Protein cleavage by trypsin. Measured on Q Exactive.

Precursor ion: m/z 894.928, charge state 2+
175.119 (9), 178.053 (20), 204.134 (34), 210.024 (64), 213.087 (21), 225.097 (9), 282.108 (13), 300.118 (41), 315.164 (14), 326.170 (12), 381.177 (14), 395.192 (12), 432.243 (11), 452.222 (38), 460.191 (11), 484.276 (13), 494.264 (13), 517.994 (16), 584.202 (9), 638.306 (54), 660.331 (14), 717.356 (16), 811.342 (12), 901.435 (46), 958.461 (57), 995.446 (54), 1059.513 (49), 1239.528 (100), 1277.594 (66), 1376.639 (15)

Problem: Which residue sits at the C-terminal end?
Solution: That is lysine (K).

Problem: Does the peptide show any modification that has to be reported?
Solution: No, none to report.

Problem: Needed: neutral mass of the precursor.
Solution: It is 1787.841 Da, since (m/z − 1.00728) × 2 gives that value.

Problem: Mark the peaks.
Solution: 204.134 y2 | 432.243 y4 | 660.331 y6 | 717.356 y7 | 901.435 y9 | 958.461 y10 | 1059.513 y11 | 1277.594 y13 | 1376.639 y14 | 326.170 b3 | 315.164 y3-H2O | 395.192 b4-H2O | 494.264 b5-H2O | 213.087 internal-PD | 282.108 internal-PDS-H2O | 300.118 internal-PDS

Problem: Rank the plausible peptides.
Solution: LPDSVSMTGPSGPMVEGK (0.99)